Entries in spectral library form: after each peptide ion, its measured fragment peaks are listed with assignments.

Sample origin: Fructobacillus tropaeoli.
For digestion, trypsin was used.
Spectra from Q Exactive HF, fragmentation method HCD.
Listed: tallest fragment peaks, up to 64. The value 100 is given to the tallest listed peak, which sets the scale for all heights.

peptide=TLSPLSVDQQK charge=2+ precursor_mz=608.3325
56.050 2
60.045 5 imm S
60.313 2
61.727 2
70.066 28 imm P
72.081 3 imm V
74.061 6 a1+
84.045 3 imm Q-NH3
84.081 4 imm K-NH3
86.097 28 imm L/I
98.370 2
101.071 7 imm Q
120.081 6
121.765 2
129.102 7 y1-H2O+
143.118 4
147.113 4 y1+
157.097 10 internal SP-CO
173.128 4 internal LS-CO
183.149 18 internal PL-CO
185.092 9 internal SP
187.144 100 a2+
187.163 3
201.122 3 internal LS
211.144 7 internal PL
213.730 4
213.755 17
215.139 41 b2+
223.566 2
240.134 2
258.144 2 y2-NH3+
260.402 2
270.816 2
275.172 3 y2+
280.166 6 internal LSP-H2O
281.378 2
298.176 6 internal LSP
302.172 9 b3+
303.717 4
303.754 3
315.478 2
355.120 2
357.643 2
385.213 6
386.204 6 y3-NH3+
403.228 5 y3+
512.267 2 internal PLSVD
518.253 8 y4+
617.325 5 y5+
640.320 2
704.357 15 y6+
705.350 4
817.444 3 y7+
914.501 2 y8+
Reliability: almost certain

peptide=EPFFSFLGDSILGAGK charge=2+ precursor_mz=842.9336
56.050 3
70.066 20 imm P
72.081 17
74.061 2
84.045 4 imm E-H2O
84.081 4 imm K-NH3
86.097 43 imm L/I
101.071 3 internal GA-CO
102.055 3 a1+
104.053 4
110.071 2
120.081 100 imm F
120.089 2
120.096 2
129.066 2 internal GA
129.102 8 y1-H2O+
130.087 2 y1-NH3+
136.076 12
147.113 5 y1+
159.091 2
167.093 2
175.120 2
181.097 4
185.092 2
185.165 2
186.123 4 y2-H2O+
199.108 9 a2+
200.103 2
201.123 2 internal SI
203.102 2
204.134 10 y2+
207.112 3 internal FS-CO
209.091 7 b2-H2O+
212.103 2
217.133 5 internal PF-CO
227.102 4 b2+
227.175 2 internal IL
228.134 2
235.107 4 internal FS
244.092 2
245.129 5 internal PF
267.149 18 internal FF-CO
270.107 2
275.171 6 y3+
295.144 4 internal FF
303.725 7
328.165 15
332.193 19 y4+
354.180 2
356.162 7 b3-H2O+
364.165 10 internal FFS-H2O
374.169 3 b3+
382.178 5 internal FFS
392.194 2 internal PFF
445.277 16 y5+
475.232 10
493.241 2
503.227 6 b4-H2O+
558.359 2 y6+
572.246 7
590.259 4 b5-H2O+
645.392 5 y7+
713.460 3
817.441 4 y9+
Reliability: almost certain

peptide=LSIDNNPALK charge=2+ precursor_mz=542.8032
55.055 2
56.050 2
69.070 2
70.066 8 imm P
72.081 24
84.045 2
84.081 3 imm K-NH3
86.097 100 imm L/I
101.071 3
102.055 3
110.071 6
125.107 2
129.102 3 y1-H2O+
130.086 3 y1-NH3+
136.076 6
147.113 8 y1+
155.118 3
157.825 1
159.113 2
169.097 2 internal PA
169.134 1
173.128 24 a2+
173.145 2
183.113 2 b2-H2O+
187.107 2
189.087 1
201.123 15 b2+
209.139 3
213.086 5
218.150 3
229.118 2 internal ID
237.135 5
260.196 2 y2+
282.181 1 internal PAL
296.196 2 b3-H2O+
298.140 1 internal SID-H2O
303.746 4
316.150 1 internal SID
326.171 7
331.233 6 y3+
341.190 1
369.212 2
397.210 5
428.286 10 y4+
433.253 2
446.259 1
525.299 2 y5-NH3+
597.317 1
604.319 1
605.320 2
608.268 1
656.370 6 y6+
714.253 1
771.399 6 y7+
884.475 2 y8+
Reliability: almost certain

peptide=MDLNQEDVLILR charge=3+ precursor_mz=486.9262
55.055 9
56.050 7
57.150 2
61.011 2
64.188 2
67.337 2
70.066 7
72.081 100 imm V
72.086 3
84.045 25 imm E-H2O
84.081 7
86.091 4
86.097 97 imm L/I
87.056 3 imm N
88.040 4 imm D
89.060 4
101.071 6 imm Q
102.055 20 imm E
104.053 14 imm M
105.707 2
110.071 4
120.081 7
129.102 14
130.086 4
136.076 3
147.113 5
156.113 2
158.092 2 y1-NH3+
175.119 21 y1+
185.164 4 internal VL-CO
187.108 7
196.188 2
199.180 8 internal LI-CO
201.122 3 internal DL-CO
212.216 5
212.241 30
213.159 3 internal VL
215.139 6
227.065 2 internal ED-H2O
227.176 2 internal LI
228.133 3 internal LN
229.117 2 internal DL
240.286 2
241.082 3
243.109 4 internal NQ
243.134 15
245.075 2 internal ED
245.186 10
247.074 9 b2+
271.175 7 y2-NH3+
288.203 16 y2+
303.747 8
328.189 2 internal DVL
331.413 2
360.157 5 b3+
401.287 35 y3+
471.247 2
474.200 5 b4+
514.370 34 y4+
533.007 2
613.437 8 y5+
728.461 5 y6+
1212.805 2
1441.041 2
Reliability: almost certain